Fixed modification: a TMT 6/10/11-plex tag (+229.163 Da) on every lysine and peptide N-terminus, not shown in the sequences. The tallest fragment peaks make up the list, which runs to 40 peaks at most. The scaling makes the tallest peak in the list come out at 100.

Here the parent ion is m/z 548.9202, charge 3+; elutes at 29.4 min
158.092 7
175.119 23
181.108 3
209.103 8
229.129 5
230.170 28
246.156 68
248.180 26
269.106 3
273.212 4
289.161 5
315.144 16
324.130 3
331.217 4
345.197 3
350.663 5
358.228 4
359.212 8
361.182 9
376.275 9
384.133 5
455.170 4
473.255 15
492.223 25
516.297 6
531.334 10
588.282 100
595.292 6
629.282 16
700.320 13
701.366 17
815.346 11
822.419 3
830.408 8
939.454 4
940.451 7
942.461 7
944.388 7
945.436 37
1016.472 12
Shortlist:
* ENDIEDAHMDAR | confident, 99%
PTMs: only the fixed ones
Elemental formula: C63[13C]4H106N19[15N]O26S
Mass error: -1.5 ppm
Explained intensity: 83%
Bonds covered: 11 of 11
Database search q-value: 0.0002
Observed mass: 1643.739 Da
Peak annotations: 175.12 (y1), 246.16 (y2), 361.18 (y3), 492.22 (y4), 629.28 (y5), 315.14 (y5++), 700.32 (y6), 350.66 (y6++), 815.35 (y7), 944.39 (y8), 359.21 (b1), 473.26 (b2), 588.28 (b3), 701.37 (b4), 830.41 (b5), 945.44 (b6), 1016.47 (b7), 158.09 (y1-NH3), 229.13 (y2-NH3), 331.22 (a1), 181.11 (int(AH-CO)), 209.10 (int(AH)), 269.11 (int(HM)), 324.13 (int(DAH)), 384.13 (int(HMD)), 455.17 (int(DAHM)), 230.17 (intact tag)

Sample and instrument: Species sampled: Drosophila melanogaster. Conditions of this sample: run type: fraction series; strain: w1118; material: thorax (skeletal muscle), male; mixed conditions: age 1 week and 8 weeks; fraction: 10. The protease used was trypsin. Tandem mass spectra were obtained on Orbitrap Fusion by means of HCD fragmentation.